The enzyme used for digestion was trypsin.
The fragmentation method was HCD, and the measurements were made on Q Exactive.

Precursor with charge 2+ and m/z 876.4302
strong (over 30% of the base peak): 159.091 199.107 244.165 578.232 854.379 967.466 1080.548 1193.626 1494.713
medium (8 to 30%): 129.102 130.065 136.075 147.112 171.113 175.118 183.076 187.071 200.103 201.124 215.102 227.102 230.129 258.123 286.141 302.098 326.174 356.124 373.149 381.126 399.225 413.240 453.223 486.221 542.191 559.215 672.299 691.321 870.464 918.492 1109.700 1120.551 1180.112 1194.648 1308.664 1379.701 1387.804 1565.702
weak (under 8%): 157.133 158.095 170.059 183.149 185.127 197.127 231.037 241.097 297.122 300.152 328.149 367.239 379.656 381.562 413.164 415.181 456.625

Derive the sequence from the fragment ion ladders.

Neutral precursor mass: 1750.846 Da, from m/z 876.4302 at charge 2+.

Stepping through the y ions from the C-terminus, beginning from water plus a proton (19.018):
y1 175.118: +156.100 = R
y ion 578.232: +403.114 = an open gap
y ion 691.321: +113.089 = L/I
y ion 854.379: +163.058 = Y
y ion 967.466: +113.087 = L/I
y ion 1080.548: +113.082 = L/I
y ion 1193.626: +113.078 = L/I
y ion 1308.664: +115.038 = D
y ion 1379.701: +71.037 = A
y ion 1494.713: +115.012 = D
Beyond the last y ion, up to the whole peptide (MH+): 257.14 = a gap consistent with E + K, or R + T

For the b series, read from the N-terminus and start from a proton (1.007):
b2 258.123: +257.116 = a gap consistent with A + W, or E + Q
b3 373.149: +115.026 = D
b ion 559.215: +186.066 = a gap consistent with W, or A + D, or E + G
b ion 672.299: +113.084 = L/I

What the steps support is [257.116 Da]DADLLLYL[403.114 Da]R; they leave the rest open. L stands for leucine or isoleucine, which have the same mass.

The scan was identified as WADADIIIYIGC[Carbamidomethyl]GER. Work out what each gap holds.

Gap 257.116 -> WA (257.116)
Gap 403.114 -> GC[Carbamidomethyl]GE (403.116)
Total: 1750.835 Da calculated, 1750.846 Da from the precursor.

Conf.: probable
Fragment annotation:
y9 1080.548
y8 967.466
y7 854.379
imm W 159.091
y5 578.232
y10 1193.626
y13 1494.713
b5 559.215
y11 1308.664
y6 691.321
b3 373.149
y12 1379.701
y1 175.118
b6 672.299
int. IG 171.113
a2 230.129
b2 258.123
int. DAD 302.098
int. AD 187.071
int. ADII 413.240
imm Y 136.075
int. DADI 415.181
y1-17 158.095